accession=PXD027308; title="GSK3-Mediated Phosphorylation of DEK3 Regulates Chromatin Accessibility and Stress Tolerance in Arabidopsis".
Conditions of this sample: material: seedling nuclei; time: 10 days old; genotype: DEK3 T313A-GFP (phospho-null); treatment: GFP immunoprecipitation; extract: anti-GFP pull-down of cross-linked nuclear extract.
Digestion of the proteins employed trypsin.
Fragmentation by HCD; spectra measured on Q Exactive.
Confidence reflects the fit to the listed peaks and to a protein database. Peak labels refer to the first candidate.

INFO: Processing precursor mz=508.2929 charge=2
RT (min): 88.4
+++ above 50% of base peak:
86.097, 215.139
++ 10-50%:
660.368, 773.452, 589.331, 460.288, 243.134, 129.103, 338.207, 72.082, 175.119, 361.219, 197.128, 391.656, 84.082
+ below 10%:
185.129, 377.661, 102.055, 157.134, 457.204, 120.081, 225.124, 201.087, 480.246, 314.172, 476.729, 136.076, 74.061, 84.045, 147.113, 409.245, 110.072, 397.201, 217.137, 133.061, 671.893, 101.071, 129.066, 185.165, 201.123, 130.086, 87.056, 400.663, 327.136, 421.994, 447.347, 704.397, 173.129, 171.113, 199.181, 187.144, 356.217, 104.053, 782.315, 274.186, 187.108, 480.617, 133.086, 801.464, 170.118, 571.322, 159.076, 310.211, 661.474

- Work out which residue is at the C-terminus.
  Arginine (R)

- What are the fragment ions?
  imm V 72.082 | imm E-H2O 84.045 | imm L/I 86.097 | a1 102.055 | LA-CO internal 157.134 | y1 175.119 | LA internal 185.129 | VS internal 187.108 | AE internal 201.087 | a2 215.139 | b2-H2O 225.124 | b2 243.134 | y2 274.186 | LAE internal 314.172 | b3-H2O 338.207 | b3 356.217 | y3 361.219 | b4-H2O 409.245 | y4 460.288 | y5-H2O 571.322 | y5 589.331 | y6 660.368 | y7 773.452

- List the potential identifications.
  EILAEVSVR (0.99)

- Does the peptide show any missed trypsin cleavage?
  Zero missed sites.